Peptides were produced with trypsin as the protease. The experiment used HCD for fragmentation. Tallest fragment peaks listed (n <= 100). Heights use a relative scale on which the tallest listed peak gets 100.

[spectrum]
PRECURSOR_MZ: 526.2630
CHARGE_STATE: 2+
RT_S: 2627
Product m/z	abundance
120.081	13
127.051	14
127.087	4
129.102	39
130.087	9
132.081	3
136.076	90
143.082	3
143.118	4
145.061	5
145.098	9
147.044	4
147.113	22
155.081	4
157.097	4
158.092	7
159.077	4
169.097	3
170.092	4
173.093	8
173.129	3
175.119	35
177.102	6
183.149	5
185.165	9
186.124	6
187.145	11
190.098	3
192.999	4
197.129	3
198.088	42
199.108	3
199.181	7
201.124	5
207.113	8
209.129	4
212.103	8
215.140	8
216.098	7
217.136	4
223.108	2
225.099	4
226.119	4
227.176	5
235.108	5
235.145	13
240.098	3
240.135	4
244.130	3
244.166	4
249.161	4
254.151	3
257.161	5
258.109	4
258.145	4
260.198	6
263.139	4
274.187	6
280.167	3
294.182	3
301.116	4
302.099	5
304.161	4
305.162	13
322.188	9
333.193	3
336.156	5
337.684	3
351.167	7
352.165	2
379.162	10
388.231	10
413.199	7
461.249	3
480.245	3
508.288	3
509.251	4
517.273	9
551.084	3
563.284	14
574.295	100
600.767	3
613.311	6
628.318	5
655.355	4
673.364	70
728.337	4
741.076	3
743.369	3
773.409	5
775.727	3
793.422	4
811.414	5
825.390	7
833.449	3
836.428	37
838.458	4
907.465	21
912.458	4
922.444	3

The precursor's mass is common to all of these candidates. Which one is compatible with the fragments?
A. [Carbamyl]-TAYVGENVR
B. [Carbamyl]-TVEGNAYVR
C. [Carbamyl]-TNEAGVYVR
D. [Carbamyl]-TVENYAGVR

A. Matched b and y ions stand at 11 for A, 6 for B, 5 for C and 5 for D.

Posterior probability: 0.99
Assignments: {"VG-CO internal": 129.102, "immonium Y": 136.076, "b1": 145.061, "VG internal": 157.097, "y1-NH3": 158.092, "y1": 175.119, "b2-H2O": 198.088, "AY-CO internal": 207.113, "b2": 216.098, "AY internal": 235.108, "YV-CO internal": 235.145, "y2-NH3": 257.161, "YV internal": 263.139, "y2": 274.187, "GEN internal": 301.116, "a3": 351.167, "b3": 379.162, "y3": 388.231, "y4": 517.273, "y5": 574.295, "y6-H2O": 655.355, "y6": 673.364, "y7": 836.428, "y8": 907.465}